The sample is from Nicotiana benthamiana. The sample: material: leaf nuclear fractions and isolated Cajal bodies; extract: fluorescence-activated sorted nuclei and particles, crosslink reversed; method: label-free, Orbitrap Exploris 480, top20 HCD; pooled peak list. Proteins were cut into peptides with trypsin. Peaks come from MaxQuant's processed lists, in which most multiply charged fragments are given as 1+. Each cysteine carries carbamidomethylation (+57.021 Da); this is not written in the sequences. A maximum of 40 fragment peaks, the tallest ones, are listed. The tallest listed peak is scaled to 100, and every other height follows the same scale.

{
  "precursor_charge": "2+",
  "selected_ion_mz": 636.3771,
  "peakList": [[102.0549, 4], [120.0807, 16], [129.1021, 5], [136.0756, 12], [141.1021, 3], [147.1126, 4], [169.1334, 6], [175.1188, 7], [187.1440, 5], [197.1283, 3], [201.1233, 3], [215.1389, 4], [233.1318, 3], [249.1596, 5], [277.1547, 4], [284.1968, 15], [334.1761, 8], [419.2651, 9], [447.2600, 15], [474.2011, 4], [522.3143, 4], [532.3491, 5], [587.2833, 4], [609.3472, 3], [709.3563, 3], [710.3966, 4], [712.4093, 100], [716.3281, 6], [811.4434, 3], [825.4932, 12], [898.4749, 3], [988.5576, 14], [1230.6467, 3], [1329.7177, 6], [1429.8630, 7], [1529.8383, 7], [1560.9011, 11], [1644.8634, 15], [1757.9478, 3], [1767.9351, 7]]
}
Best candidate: LGIYIPLGGVNR, fairly high, 90%
Modified residues: none; Molecular formula: C59H98N16O15; Error: -0.1 ppm; Bond coverage: 4 of 11; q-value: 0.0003; Stretches of unproven order: L1-I3, P6-N11
Identified fragments: 712.4093 = y7 | 284.1968 = b3 | 447.2600 = b4 | 988.5576 = y9 | 825.4932 = y8 | 136.0756 = Imm-Y | 419.2651 = a4 | 334.1761 = internal GIY | 175.1188 = y1 | 249.1596 = internal IY-CO | 277.1547 = internal IY